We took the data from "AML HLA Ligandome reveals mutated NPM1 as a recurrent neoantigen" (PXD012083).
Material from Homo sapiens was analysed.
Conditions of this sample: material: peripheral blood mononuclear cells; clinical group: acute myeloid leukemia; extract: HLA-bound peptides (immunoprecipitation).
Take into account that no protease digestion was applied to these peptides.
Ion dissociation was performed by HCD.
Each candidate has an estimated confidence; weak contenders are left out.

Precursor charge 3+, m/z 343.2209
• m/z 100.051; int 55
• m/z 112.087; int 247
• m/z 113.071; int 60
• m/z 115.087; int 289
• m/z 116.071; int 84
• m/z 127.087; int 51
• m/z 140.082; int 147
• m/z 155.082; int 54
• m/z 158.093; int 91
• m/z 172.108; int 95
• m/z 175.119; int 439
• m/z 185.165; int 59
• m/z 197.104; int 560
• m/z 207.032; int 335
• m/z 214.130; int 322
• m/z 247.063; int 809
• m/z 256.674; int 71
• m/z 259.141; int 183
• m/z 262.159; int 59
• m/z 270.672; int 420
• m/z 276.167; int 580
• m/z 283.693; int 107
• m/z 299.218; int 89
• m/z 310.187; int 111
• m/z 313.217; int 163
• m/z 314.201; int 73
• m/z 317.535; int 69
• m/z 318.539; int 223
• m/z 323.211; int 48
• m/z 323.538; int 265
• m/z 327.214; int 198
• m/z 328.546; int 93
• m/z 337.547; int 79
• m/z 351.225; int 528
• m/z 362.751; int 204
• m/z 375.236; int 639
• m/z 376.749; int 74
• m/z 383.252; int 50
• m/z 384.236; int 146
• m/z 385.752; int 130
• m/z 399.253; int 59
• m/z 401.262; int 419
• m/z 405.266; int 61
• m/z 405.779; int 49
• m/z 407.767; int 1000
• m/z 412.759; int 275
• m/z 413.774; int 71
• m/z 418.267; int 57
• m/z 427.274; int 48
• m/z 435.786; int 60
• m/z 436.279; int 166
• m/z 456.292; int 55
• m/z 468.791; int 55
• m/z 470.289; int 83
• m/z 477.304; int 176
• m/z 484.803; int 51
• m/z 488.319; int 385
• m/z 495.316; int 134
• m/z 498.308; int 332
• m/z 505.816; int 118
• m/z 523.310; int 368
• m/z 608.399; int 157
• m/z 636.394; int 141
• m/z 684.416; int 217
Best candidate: GRIGRLVTR (confidence 0.99)
Elemental formula: C43H82N18O11
Error: -0.2 ppm
Cleavages seen: 7 of 8
Protein: Glyceraldehyde-3-phosphate dehydrogenase (GAPDH, P04406)
Organism: Homo sapiens
Peak assignments: R-NH3 immonium (112.087); y1-NH3 (158.093); y1 (175.119); b2-NH3 (197.104); b2 (214.130); y2-NH3 (259.141); b5-NH3 2+ (262.159); b5 2+ (270.672); y2 (276.167); a3 (299.218); b3-NH3 (310.187); y5-NH3 2+ (314.201); b3 (327.214); prec-NH3 3+ (337.547); y6 2+ (351.225); y3 (375.236); b7 2+ (376.749); b4 (384.236); y7-NH3 2+ (399.253); y7 2+ (407.767); b8-H2O 2+ (418.267); b8 2+ (427.274); y8-NH3 2+ (477.304); y4 (488.319); b5-NH3 (523.310); b6-NH3 (636.394); y6-NH3 (684.416)